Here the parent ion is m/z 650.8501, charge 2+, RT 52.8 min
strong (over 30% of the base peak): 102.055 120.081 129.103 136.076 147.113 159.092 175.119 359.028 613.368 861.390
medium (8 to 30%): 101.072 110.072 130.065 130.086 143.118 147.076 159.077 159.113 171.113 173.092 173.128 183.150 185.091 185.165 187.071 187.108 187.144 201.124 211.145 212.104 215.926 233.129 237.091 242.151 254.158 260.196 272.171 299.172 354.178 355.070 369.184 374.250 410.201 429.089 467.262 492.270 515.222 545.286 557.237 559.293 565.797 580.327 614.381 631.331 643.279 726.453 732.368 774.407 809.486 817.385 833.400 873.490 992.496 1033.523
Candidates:
1. EGLQM[Oxidation]LPNAALK: 99%
Theoretical neutral mass: 1299.6857 Da
Matched intensity: 36%
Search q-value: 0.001
Species: Ectocarpus siliculosus
Order not shown by the fragments: E1-G2, L3-Q4, P7-A10
Peaks accounted for: 101.072 is imm Q; 102.055 is a1; 129.103 is y1-H2O; 130.086 is y1-NH3; 147.113 is y1; 159.077 is a2; 187.071 is b2; 260.196 is y2; 299.172 is internal-GLQ; 354.178 is internal-PNAA; 410.201 is b4-H2O; 467.262 is internal-PNAAL; 557.237 is b5-H2O; 613.368 is y6; 726.453 is y7; 809.486 is y8-CH4SO; 873.490 is y8

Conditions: Species sampled: Ectocarpus siliculosus. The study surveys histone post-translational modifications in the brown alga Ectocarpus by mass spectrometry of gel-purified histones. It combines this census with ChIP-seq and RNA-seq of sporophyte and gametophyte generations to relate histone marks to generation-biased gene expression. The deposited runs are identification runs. Experimental condition: strain: Ec32; material: histones from isolated nuclei; extract: acid-extracted histones, SDS-PAGE gel band, protease digest. The enzyme used for digestion was trypsin. Run on Q Exactive HF-X, fragmented with HCD.